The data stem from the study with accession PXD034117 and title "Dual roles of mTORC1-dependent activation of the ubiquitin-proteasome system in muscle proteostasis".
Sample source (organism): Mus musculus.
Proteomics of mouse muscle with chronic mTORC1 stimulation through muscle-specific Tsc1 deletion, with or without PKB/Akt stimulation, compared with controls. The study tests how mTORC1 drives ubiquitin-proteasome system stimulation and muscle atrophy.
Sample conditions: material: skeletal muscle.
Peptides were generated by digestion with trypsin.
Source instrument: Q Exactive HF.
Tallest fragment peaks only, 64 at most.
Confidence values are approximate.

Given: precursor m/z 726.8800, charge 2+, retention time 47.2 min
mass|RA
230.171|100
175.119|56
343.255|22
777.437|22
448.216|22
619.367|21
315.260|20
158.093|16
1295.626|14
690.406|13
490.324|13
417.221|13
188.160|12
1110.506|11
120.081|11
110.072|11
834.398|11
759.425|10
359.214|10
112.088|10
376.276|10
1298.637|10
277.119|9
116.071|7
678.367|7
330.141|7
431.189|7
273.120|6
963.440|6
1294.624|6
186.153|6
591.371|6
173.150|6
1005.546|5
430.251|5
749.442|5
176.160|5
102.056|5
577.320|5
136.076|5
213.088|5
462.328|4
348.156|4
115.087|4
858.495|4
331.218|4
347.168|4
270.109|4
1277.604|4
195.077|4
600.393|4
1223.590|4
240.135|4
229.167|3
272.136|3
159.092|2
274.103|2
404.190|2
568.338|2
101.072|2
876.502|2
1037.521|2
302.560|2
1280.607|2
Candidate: [TMT6plex]-LFEASVETGDR, confident
PTMs: a TMT 6/10/11-plex tag on the N-terminus
Calculated monoisotopic mass: 1451.7459 Da
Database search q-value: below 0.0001
From protein: Cytosol aminopeptidase (Lap3, Q9CPY7)
Position in protein: 418-428
Organism: Mus musculus
Fragment annotation:
- 102.056: imm(E)
- 112.088: imm(R-NH3)
- 120.081: imm(F)
- 158.093: y1-NH3
- 175.119: y1
- 230.171: cleaved tag
- 272.136: y2-H2O
- 273.120: y2-NH3
- 274.103: int TGD
- 277.119: int FE
- 315.260: a1
- 330.141: y3-NH3
- 343.255: b1
- 347.168: y3
- 348.156: int FEA
- 431.189: y4-NH3
- 448.216: y4
- 462.328: a2
- 490.324: b2
- 591.371: a3
- 619.367: b3
- 690.406: b4
- 749.442: a5
- 759.425: b5-H2O
- 777.437: b5
- 834.398: y8
- 858.495: b6-H2O
- 876.502: b6
- 963.440: y9
- 1005.546: b7
- 1110.506: y10
Another precursor seems to contribute: [TMT6plex]-EAFTIMDQNR, 2+, precursor 727.37. Ions: y3 417.221, b2 430.251, b3 577.320, b4 678.367, b7 1037.521